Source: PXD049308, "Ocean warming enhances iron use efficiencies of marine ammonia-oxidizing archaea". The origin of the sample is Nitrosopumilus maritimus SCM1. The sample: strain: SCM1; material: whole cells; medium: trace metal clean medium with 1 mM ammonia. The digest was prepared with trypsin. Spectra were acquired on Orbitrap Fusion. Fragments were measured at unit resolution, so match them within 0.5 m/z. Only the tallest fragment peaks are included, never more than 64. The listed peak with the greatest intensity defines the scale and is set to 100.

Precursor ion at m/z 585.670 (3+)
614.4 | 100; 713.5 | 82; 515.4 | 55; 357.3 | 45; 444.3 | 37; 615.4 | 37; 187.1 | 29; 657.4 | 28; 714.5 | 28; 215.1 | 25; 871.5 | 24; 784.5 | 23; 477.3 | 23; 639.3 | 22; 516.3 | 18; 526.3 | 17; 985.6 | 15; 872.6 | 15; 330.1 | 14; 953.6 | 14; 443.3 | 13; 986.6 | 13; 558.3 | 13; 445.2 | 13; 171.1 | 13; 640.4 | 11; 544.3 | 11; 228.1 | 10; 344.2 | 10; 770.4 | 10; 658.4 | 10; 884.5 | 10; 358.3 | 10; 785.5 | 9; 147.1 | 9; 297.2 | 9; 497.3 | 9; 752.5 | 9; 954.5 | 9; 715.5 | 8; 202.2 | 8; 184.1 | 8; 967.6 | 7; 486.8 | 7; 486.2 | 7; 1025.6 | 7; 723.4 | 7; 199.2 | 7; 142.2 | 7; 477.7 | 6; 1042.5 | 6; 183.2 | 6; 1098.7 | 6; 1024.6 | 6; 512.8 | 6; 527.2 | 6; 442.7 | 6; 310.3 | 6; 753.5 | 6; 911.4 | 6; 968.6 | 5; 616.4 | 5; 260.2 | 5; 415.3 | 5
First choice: ITIDDVLNSAVVASPLK, 99%
Modifications: none; Matched intensity: 80%; Bond coverage: 14 of 16; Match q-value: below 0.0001; Source protein: Propanoyl-CoA C-acyltransferase (Nmar_1631, A9A649); Location: 189-205; Precursor neutral mass: 1753.988 Da; Order not shown by the fragments: I1-T2, I3-D4
Peak labels:
614.4 | 100 y6; 713.5 | 82 y7; 515.4 | 55 y5; 357.3 | 45 y3; 444.3 | 37 y4; 615.4 | 37 y6 13C; 187.1 | 29 a2; 657.4 | 28 b6; 714.5 | 28 ?; 215.1 | 25 b2; 871.5 | 24 y9; 784.5 | 23 y8; 477.3 | 23 b9-H2O++; 639.3 | 22 b6-H2O; 516.3 | 18 y5 13C; 526.3 | 17 ?; 985.6 | 15 y10; 872.6 | 15 y9 13C; 330.1 | 14 ?; 953.6 | 14 b9-H2O; 443.3 | 13 b4; 986.6 | 13 ?; 558.3 | 13 b5; 445.2 | 13 y4 13C; 171.1 | 13 ?; 640.4 | 11 b6-H2O 13C; 544.3 | 11 ?; 228.1 | 10 ?; 344.2 | 10 ?; 770.4 | 10 b7; 658.4 | 10 b6 13C; 884.5 | 10 b8; 358.3 | 10 y3 13C; 785.5 | 9 y8 13C; 147.1 | 9 y1; 297.2 | 9 ?; 497.3 | 9 y5-H2O; 752.5 | 9 b7-H2O; 954.5 | 9 b9-H2O 13C; 715.5 | 8 ?; 202.2 | 8 ?; 184.1 | 8 ?; 967.6 | 7 y10-H2O; 486.8 | 7 ?; 486.2 | 7 b9++; 1025.6 | 7 b10-NH3; 723.4 | 7 ?; 199.2 | 7 ?; 142.2 | 7 ?; 477.7 | 6 ?; 1042.5 | 6 b10; 183.2 | 6 ?; 1098.7 | 6 y11; 1024.6 | 6 b10-H2O; 512.8 | 6 b10-H2O++; 527.2 | 6 ?; 442.7 | 6 b8++; 310.3 | 6 b3-H2O; 753.5 | 6 b7-H2O 13C; 911.4 | 6 ?; 968.6 | 5 y10-H2O 13C; 616.4 | 5 ?; 260.2 | 5 y2; 415.3 | 5 a4